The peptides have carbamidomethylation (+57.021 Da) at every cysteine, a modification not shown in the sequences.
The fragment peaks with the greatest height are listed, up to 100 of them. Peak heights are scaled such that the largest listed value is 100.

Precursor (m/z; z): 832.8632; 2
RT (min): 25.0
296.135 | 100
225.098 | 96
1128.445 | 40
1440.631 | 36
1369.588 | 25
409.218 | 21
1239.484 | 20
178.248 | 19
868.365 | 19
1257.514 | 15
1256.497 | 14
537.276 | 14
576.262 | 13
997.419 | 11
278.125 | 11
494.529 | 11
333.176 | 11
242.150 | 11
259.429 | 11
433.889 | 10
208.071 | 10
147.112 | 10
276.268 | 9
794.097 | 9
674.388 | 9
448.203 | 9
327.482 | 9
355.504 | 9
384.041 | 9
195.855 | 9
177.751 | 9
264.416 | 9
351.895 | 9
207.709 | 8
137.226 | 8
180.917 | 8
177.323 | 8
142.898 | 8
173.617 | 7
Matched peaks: 147.112 is y1, 225.098 is b2, 242.150 is IQ internal, 278.125 is b3-H2O, 296.135 is b3, 333.176 is y3, 409.218 is b4, 448.203 is y4, 537.276 is b5, 576.262 is y5, 868.365 is y7, 1128.445 is y9, 1239.484 is y10-NH3, 1256.497 is y10, 1369.588 is y11, 1440.631 is y12
Peptide: SHAIQMEYEQDGEK - firm, 99%
Modified residues: none | Calculated mass: 1663.7148 Da | Error: -1.8 ppm | Intensity explained: 67% | Cleavages seen: 9 of 13 | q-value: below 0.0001 | Observed mass: 1663.712 Da | Order not shown by the fragments: S1-H2, M6-E7, Y8-E9, G12-E13

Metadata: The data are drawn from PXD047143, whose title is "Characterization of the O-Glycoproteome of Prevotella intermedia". Sample from Prevotella intermedia ATCC 25611 = DSM 20706. Conditions of this sample: strain: ATCC 25611. Digested with trypsin. Spectra were acquired on Orbitrap Fusion Lumos.